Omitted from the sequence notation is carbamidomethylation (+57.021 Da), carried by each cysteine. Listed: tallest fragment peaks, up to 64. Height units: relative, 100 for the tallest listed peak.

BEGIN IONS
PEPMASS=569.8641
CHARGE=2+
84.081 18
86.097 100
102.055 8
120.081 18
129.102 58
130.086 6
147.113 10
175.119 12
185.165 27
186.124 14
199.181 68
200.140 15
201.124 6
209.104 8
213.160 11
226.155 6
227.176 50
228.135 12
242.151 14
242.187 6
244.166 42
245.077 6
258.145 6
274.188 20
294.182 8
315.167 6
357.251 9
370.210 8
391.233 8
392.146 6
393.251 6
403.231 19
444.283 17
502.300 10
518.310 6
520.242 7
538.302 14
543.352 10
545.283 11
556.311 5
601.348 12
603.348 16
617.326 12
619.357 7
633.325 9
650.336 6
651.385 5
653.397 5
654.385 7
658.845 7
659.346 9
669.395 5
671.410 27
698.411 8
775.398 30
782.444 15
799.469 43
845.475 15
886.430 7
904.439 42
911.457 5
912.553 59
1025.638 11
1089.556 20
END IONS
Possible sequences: unknown
Measured neutral mass: 1137.714 Da

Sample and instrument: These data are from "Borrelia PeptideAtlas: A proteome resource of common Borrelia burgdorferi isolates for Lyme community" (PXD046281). This one is from Borreliella burgdorferi. The sample: run type: fraction series; strain: B31-5A4; extract: total proteome, high pH reversed-phase fractionation; fraction: fraction 1.